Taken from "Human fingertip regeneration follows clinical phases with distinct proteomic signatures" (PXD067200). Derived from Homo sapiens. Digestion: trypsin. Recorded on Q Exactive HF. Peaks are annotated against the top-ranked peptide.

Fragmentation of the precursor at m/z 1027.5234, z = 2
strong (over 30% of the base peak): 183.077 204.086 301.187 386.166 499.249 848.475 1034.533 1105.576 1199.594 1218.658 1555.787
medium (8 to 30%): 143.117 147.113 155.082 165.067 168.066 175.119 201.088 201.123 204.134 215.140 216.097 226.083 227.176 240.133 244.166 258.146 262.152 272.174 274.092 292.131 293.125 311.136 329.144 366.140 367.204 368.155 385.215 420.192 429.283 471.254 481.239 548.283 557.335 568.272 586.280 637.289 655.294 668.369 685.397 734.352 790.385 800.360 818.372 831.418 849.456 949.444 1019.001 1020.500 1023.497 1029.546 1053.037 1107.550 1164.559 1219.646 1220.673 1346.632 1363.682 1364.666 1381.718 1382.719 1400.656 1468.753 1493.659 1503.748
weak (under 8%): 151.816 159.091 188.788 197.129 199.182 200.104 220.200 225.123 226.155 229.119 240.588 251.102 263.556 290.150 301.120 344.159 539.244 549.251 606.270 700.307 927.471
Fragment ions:
- 301.19: y3
- 386.17: b4
- 1555.79: y13
- 1105.58: y9
- 1034.53: y8
- 499.25: b5
- 848.48: y7
- 183.08: b2-H2O
- 1218.66: y10
- 368.16: b4-H2O
- 147.11: y1
- 818.37: b8-H2O
- 429.28: y4
- 311.14: b3-H2O
- 204.13: y2
- 685.40: y6
- 557.34: y5
- 1468.75: y12
- 201.12: internal-IS
- 1382.72: y11 M+1
- 568.27: b6-H2O
- 471.25: a5
- 1381.72: y11
- 201.09: b2
- 329.14: b3
- 548.28: internal-YQQK
- 668.37: y6-NH3
- 385.22: internal-QQK
- 586.28: b6
- 1020.50: b10
- 949.44: b9
- 1019.00: precursor-NH3(2+)
- 481.24: b5-H2O
- 240.13: internal-GIS-H2O
- 155.08: internal-PG
- 216.10: internal-SQ
- 655.29: b7-H2O
- 258.15: internal-GIS
- 927.47: y16(2+)
- 159.09: imm(W)
- 251.10: internal-SY
- 226.16: internal-KP
Likeliest peptide: [Acetyl]-ASQGISSYLAWYQQKPGK
Confidence: 75%
Close rivals: something unlisted (25%)
Measured neutral mass: 2053.032 Da